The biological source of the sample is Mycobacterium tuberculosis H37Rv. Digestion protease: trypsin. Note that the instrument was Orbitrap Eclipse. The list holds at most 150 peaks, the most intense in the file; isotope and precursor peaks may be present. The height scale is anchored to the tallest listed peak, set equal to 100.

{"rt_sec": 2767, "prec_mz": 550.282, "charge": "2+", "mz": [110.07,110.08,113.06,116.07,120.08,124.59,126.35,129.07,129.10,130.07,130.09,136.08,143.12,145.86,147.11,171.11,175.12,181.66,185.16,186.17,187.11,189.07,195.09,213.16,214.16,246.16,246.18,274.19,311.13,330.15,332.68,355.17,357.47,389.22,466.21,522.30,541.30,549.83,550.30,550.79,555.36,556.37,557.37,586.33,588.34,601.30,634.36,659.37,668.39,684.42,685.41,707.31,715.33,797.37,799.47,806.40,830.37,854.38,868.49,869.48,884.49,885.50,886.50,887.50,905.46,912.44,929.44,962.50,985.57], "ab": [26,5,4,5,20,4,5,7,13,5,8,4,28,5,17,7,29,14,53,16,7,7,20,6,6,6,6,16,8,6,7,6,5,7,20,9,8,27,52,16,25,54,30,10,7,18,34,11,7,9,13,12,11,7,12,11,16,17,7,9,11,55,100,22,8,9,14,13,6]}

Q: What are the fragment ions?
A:
147.11 → y1
246.18 → y2
634.36 → y6
806.40 → y8
962.50 → y10
195.09 → b2
466.21 → b5
707.31 → b8
854.38 → b9
129.10 → y1-H2O
130.09 → y1-NH3
110.07 → Imm-H
120.08 → Imm-F

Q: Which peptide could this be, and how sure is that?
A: HGVGDPSGFVK (99%)

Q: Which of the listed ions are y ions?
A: y1, y2, y6, y8 and y10.

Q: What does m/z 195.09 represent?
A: m/z 195.09 corresponds to b2, i.e. the first 2 residues (HG), charge 1+.

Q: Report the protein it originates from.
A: Dihydrolipoyl dehydrogenase (lpdC, P9WHH9), residues 386 to 396.